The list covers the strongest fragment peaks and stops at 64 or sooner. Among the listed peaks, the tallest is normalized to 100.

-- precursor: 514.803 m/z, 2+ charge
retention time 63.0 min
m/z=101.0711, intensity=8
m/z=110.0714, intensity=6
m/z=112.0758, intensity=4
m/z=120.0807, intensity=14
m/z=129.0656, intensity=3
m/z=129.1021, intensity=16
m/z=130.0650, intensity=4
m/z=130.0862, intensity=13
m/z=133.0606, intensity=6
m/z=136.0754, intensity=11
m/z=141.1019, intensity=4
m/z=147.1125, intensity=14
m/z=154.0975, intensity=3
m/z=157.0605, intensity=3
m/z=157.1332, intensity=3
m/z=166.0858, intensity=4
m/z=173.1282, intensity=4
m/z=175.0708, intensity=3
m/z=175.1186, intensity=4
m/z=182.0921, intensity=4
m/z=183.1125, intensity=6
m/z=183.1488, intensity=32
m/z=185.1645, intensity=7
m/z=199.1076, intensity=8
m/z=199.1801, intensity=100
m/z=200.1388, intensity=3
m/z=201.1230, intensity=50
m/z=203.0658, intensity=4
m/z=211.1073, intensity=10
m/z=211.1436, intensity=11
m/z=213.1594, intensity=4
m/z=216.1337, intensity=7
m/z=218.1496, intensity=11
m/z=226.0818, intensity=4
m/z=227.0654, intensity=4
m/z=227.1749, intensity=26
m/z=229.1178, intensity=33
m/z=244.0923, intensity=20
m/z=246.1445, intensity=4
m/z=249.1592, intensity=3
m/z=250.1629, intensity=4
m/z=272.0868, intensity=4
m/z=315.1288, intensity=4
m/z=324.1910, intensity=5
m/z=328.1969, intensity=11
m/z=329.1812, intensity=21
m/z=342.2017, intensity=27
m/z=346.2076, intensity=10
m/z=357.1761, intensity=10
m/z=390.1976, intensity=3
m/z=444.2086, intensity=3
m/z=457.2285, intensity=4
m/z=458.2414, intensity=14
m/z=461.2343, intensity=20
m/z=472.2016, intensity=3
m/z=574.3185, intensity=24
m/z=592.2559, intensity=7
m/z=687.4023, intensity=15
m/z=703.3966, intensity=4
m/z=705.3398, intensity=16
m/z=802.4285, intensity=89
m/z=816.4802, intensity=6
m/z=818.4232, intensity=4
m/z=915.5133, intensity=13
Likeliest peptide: IIDIIDQAK
Estimated confidence: 0.99
Modifications: none; Elemental formula: C46H81N11O15; Theoretical neutral mass: 1027.5914 Da; Explained intensity: 69%; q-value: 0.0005; Protein match: FACT complex subunit (Bma-spt-16, A0A4E9FUN8); Residues: 203-211; Neutral mass: 1027.591 Da; Order not fixed by the main ion series: none
Peak identities: 147.1125 y1 | 218.1496 y2 | 346.2076 y3 | 461.2343 y4 | 574.3185 y5 | 687.4023 y6 | 802.4285 y7 | 915.5133 y8 | 227.1749 b2 | 342.2017 b3 | 129.1021 y1-H2O | 130.0862 y1-NH3 | 200.1388 y2-H2O | 201.1230 y2-NH3 | 328.1969 y3-H2O | 329.1812 y3-NH3 | 444.2086 y4-NH3 | 324.1910 b3-H2O | 199.1801 a2 | 229.1178 ID internal | 244.0923 DQ internal | 315.1288 DQA internal | 357.1761 IDQ internal | 457.2285 DIID internal | 101.0711 immonium Q

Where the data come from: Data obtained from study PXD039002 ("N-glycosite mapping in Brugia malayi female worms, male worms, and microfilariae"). Species: Brugia malayi. The sample: material: microfilariae; time: microfilariae; treatment: PNGase F deglycosylation in 18O water; extract: total tryptic peptides (no enrichment). Proteolysis was carried out with trypsin. The instrument was Q Exactive, and the fragmentation method was HCD.